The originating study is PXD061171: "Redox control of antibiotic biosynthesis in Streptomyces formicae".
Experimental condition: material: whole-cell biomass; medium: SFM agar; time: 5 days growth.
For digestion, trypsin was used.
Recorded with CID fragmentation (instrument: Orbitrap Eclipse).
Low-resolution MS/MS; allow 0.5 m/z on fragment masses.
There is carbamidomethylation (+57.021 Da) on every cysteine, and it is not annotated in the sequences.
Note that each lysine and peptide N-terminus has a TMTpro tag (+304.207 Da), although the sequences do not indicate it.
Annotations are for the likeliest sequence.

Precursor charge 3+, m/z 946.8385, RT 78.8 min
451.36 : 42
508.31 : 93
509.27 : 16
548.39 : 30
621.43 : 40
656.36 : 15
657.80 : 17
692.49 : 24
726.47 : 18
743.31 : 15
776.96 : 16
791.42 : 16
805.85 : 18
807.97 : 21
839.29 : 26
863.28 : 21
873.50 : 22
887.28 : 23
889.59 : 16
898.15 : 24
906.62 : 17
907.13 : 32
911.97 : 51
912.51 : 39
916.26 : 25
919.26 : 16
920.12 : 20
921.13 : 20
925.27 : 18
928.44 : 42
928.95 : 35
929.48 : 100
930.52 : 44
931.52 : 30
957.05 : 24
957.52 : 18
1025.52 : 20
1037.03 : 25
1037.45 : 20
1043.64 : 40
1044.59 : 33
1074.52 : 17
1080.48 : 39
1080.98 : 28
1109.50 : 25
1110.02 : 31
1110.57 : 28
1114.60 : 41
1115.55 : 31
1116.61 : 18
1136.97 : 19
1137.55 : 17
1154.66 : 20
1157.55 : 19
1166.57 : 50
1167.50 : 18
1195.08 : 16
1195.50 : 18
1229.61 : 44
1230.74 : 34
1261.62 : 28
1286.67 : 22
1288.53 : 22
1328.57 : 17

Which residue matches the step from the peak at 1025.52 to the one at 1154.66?
Gap: 129.14 | Match: glutamate (E) | Residue mass: 129.04

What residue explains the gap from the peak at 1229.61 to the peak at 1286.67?
The gap amounts to 57.06; the matching residue is glycine (G) at residue mass 57.02.

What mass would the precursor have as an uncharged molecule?
2837.494 Da, which is the difference m/z − 1.00728 multiplied by 3.

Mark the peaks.
451.36 -> y1, 508.31 -> y2, 621.43 -> y3, 1025.52 -> y7, 1154.66 -> y8, 776.96 -> y12^2+, 805.85 -> y13^2+, 1043.64 -> b7, 1114.60 -> b8, 1229.61 -> b9, 1286.67 -> b10, 1074.52 -> b18^2+, 1110.02 -> b19^2+, 1166.57 -> b20^2+, 1195.08 -> b21^2+, 1137.55 -> y8-17, 889.59 -> y15-18^2+, 912.51 -> b6-18, 692.49 -> y4 or b11^2+, 509.27 -> y2 isotope, 1044.59 -> b7 isotope, 1115.55 -> b8 isotope, 1230.74 -> b9 isotope

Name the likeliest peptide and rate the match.
  VIEGQVLADGPATEEGEM(ox)ALGK (0.99)

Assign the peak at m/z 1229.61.
At m/z 1229.61: b9, corresponding to the first 9 residues (VIEGQVLAD), charge 1+.

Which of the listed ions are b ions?
b7, b8, b9, b10, b18, b19, b20 and b21.

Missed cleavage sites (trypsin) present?
No site was missed.